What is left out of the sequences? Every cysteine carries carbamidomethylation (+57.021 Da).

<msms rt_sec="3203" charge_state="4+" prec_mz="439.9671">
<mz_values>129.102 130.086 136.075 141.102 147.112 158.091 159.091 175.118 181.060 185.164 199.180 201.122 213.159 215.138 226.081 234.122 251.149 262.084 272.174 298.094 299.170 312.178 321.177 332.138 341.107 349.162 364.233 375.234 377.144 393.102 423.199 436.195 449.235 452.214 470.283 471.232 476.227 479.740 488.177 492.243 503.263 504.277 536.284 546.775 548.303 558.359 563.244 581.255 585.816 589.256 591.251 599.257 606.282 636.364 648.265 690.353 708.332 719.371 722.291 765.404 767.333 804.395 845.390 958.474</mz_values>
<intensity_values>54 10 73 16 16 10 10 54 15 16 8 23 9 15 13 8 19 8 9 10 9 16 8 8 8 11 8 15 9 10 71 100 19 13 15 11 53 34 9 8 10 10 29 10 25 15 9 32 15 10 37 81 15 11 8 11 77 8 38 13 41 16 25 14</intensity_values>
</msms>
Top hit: ENDDIVILHCVHHR [99%]
Modified residues: only the fixed ones
Theoretical neutral mass: 1755.8475 Da
Mass error: -4.7 ppm
Matched intensity: 31%
Bond coverage: 9 of 13
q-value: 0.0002
Order not fixed by the main ion series: E1-I5
Assigned peaks: [(158.091, "y_1-NH3+"), (175.118, "y_1+"), (226.081, "b_2-H2O+"), (312.178, "y_2+"), (341.107, "b_3-H2O+"), (364.233, "internal-ILH"), (423.199, "y_6++"), (449.235, "y_3+"), (471.232, "y_7-NH3++"), (479.740, "y_7++"), (536.284, "y_8++"), (548.303, "y_4+"), (585.816, "y_9++"), (708.332, "y_5+"), (845.390, "y_6+"), (958.474, "y_7+")]

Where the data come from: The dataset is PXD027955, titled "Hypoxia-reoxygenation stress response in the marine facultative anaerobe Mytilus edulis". Species sampled: Mytilus edulis. Recorded for this sample: material: digestive gland mitochondria; extract: phosphoprotein enrichment; treatment: hypoxia-reoxygenation (10 min anoxia, 15 min reoxygenation). Enzyme: trypsin. Data were collected on Q Exactive.